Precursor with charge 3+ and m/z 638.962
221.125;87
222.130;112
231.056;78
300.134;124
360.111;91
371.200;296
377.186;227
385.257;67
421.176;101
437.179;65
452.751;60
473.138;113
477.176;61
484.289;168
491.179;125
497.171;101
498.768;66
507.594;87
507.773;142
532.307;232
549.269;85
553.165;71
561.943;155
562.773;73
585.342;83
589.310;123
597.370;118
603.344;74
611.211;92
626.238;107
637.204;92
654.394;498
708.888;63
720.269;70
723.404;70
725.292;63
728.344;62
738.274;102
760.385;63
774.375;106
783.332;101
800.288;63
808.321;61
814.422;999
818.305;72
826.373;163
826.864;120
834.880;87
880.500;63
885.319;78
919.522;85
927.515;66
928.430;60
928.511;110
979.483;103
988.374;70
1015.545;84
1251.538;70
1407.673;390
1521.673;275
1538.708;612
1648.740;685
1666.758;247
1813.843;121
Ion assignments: 371.20: y3, 484.29: y4, 597.37: y5, 654.39: y6, 814.42: y7, 927.52: y8, 507.77: y9(2+), 589.31: y10(2+), 1407.67: y12, 1538.71: y13, 1666.76: y14, 1813.84: y15, 377.19: b3, 738.27: b6, 988.37: b8, 498.77: y9-H2O(2+), 1521.67: y13-NH3, 1648.74: y14-H2O, 720.27: b6-H2O, 221.13: a2
Proposed peptides:
#1 TFQMDDYSLC(cam)GLISHK, firm
Explained intensity: 57%
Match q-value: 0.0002
From protein: von Willebrand factor A domain-containing protein 5A (VWA5A, O00534)
Organism: Homo sapiens
Order taken from the database: S14-K16

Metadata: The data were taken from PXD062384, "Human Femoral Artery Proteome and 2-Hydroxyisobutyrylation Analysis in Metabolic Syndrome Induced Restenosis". organism=Homo sapiens. Digestion of the proteins employed trypsin. MS/MS acquired on timsTOF Pro. Fragment peaks have been charge-reduced to 1+ wherever their charge could be determined.